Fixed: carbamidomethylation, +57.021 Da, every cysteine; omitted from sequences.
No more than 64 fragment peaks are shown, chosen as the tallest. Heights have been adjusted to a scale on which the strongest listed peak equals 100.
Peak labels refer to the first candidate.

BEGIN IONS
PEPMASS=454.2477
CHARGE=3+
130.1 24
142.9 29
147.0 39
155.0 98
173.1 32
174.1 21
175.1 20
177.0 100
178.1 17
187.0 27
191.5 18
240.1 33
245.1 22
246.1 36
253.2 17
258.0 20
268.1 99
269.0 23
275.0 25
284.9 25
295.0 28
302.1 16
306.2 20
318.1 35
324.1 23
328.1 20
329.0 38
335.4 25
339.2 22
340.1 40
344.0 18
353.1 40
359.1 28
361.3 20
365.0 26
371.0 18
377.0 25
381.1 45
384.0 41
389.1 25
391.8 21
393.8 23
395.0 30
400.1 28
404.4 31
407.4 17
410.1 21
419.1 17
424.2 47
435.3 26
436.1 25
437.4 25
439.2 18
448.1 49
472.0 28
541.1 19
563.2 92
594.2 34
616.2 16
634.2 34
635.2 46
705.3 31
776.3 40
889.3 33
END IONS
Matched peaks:
- y1, 147.0
- a2, 177.0
- b2-H2O, 187.0
- y2, 246.1
- b3, 302.1
- b7²⁺, 329.0
- y7²⁺, 353.1
- b4, 359.1
- y3, 377.0
- y8²⁺, 389.1
- y4, 448.1
- y5, 563.2
- y6-H2O, 616.2
- y6, 634.2
- y7, 705.3
- y8, 776.3
- y9, 889.3
Possible identities:
1. GFPGILAAADAMVK [high, 99%]
Modified residues: none
Theoretical neutral mass: 1359.7221 Da
Precursor mass error: -0.6 ppm
Matched intensity: 33%
Bond coverage: 11 of 13
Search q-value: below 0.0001

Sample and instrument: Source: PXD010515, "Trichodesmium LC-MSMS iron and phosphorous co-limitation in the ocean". Species sampled: Trichodesmium erythraeum IMS101. The sample: strain: IMS101. Digestion: trypsin. These spectra were measured on Orbitrap Fusion. Fragment m/z values are accurate only to about 0.5.